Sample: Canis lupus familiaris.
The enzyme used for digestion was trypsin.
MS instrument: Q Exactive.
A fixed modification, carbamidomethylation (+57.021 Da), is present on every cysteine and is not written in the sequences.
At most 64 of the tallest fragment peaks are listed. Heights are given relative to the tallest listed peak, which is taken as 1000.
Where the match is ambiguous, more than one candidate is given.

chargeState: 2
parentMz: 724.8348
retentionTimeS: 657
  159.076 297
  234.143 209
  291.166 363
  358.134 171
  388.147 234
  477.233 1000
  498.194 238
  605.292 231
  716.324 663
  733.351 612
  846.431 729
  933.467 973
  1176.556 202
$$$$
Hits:
1. TGGGDQSLQQGEGSK (confidence 99%)
Modified residues: none
Bond coverage: 10 of 14
Order not fixed by the main ion series: T1-G2, G11-E12, S14-K15
Matched peaks: 477.233 is y5; 933.467 is y9; 846.431 is y8; 716.324 is b8; 733.351 is y7; 291.166 is y3; 159.076 is b2; 498.194 is b6-H2O; 388.147 is b5; 605.292 is y6; 234.143 is y2; 1176.556 is y11